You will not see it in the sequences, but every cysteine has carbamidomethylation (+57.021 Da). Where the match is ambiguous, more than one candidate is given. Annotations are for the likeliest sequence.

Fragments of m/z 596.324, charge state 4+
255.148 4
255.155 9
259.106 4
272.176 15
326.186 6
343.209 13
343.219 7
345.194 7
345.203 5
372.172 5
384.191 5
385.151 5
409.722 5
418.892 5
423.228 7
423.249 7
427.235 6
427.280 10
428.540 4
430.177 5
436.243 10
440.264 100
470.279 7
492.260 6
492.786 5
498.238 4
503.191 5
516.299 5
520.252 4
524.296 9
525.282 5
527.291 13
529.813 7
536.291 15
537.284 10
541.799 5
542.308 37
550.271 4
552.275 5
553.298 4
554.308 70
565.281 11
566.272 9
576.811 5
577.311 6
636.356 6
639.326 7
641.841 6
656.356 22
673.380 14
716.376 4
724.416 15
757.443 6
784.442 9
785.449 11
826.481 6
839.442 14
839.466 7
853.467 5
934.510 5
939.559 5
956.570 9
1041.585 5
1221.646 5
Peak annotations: 255.148 is y2-NH3+ | 272.176 is y2+ | 326.186 is y3-NH3+ | 343.209 is y3+ | 427.235 is b8-H2O++ | 427.280 is b4+ | 436.243 is b8++ | 440.264 is y4+ | 492.786 is b9++ | 524.296 is b5-H2O+ | 525.282 is b5-NH3+ | 537.284 is y5-NH3+ | 542.308 is b5+ | 554.308 is y5+ | 576.811 is b11-NH3++ | 577.311 is b11-NH3++ M+1 | 639.326 is b6-NH3+ | 656.356 is b6+ | 724.416 is y7+ | 784.442 is b7+ | 839.442 is y8+ | 853.467 is b8-H2O+ | 934.510 is y9-H2O+ | 1041.585 is b10+
Sequence: KRAADNKSLGQFNLDGINPAPR
Confidence in the match: 99%
Close rivals: none found
Mods: none
Molecular formula: C102H168N34O32
Calculated monoisotopic mass: 2381.2564 Da
Share of listed intensity explained: 60%
Residues whose order the peaks leave open: K1-A4, Q11-L14, G16-I17, P21-R22

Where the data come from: Proteins were cut into peptides with trypsin.